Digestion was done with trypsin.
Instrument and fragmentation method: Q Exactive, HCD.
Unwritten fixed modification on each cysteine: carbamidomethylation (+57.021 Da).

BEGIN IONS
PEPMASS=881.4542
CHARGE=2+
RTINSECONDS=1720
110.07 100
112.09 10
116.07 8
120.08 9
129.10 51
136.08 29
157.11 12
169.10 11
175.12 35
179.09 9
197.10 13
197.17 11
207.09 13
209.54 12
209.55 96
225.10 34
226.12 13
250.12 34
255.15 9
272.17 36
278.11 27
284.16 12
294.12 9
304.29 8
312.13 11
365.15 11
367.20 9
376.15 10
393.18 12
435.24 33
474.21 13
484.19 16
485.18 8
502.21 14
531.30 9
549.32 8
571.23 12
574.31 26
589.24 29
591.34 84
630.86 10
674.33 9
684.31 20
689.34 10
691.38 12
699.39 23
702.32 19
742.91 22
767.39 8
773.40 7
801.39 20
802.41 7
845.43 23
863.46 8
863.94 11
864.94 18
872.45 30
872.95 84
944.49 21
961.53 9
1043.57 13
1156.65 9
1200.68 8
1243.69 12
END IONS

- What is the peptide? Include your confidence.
  1. NYSHSLVVGVDRYPR - confident, 99%

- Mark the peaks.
  110.07,immonium H
112.09,immonium R-NH3
136.08,immonium Y
157.11,y1-H2O
175.12,y1
197.10,internal SH-CO
207.09,internal SH-H2O
225.10,internal SH
250.12,a2
255.15,y2-NH3
272.17,y2
278.11,b2
294.12,internal SHS-H2O
312.13,internal SHS
365.15,b3
435.24,y3
474.21,a4
484.19,b4-H2O
485.18,b4-NH3
502.21,b4
571.23,b5-H2O
574.31,y4-NH3
589.24,b5
591.34,y4
630.86,y11 2+
674.33,a6
684.31,b6-H2O
689.34,y5-NH3
699.39,y12 2+
702.32,b6
742.91,y13 2+
773.40,a7
801.39,b7
845.43,y7-NH3
872.45,p-H2O 2+
872.95,p-NH3 2+
944.49,y8-NH3
961.53,y8
1043.57,y9-NH3
1156.65,y10-NH3
1243.69,y11-NH3

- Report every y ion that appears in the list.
  y1, y2, y3, y4, y8, y11, y12 and y13.

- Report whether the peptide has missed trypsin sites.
  The chain stayed uncut after R12, which makes 1.

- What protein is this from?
  Large ribosomal subunit protein eL27 (A0A1I8IN02), residues 112 to 126 (shared; other genes: 4).